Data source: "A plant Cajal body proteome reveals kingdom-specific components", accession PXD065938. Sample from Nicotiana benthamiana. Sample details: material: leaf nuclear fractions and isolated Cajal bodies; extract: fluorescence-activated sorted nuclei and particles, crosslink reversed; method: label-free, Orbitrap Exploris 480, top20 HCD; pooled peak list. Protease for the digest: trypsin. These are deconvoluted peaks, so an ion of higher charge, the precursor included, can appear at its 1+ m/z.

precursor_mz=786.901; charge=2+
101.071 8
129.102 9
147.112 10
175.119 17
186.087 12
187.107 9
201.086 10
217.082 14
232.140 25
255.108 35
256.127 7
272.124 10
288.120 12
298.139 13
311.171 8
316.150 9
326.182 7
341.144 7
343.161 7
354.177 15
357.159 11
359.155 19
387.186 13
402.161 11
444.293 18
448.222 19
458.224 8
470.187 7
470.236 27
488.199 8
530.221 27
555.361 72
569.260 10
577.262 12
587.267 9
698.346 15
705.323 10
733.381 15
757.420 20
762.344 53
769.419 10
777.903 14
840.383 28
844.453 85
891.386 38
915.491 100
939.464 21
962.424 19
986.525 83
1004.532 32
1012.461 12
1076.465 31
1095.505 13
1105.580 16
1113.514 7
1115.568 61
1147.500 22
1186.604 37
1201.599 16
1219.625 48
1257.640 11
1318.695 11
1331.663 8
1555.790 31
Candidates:
  VSEAAEAASSDPLIGR 90%
Modified residues: none; Chemical formula: C65H109N19O26; Calculated mass: 1571.7791 Da; Explained intensity: 47%; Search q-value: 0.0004; Observed mass: 1571.787 Da; Residues whose order the peaks leave open: V1-S2, S10-D11, P12-I14
Peak labels:
915.491  y(9)
844.453  y(8)
986.525  y(10)
555.361  y(5)
1115.568  y(11)
1186.604  y(12)
232.140  y(2)
757.420  y(7)
359.155  int SEAA
175.119  y(1)
217.082  int SE
298.139  b(3)-H2O
387.186  b(4)
288.120  int SEA
1257.640  y(13)
569.260  b(6)-H2O
272.124  int EAA
201.086  int EA
587.267  b(6)
316.150  b(3)
187.107  b(2)
458.224  b(5)
343.161  int AAEA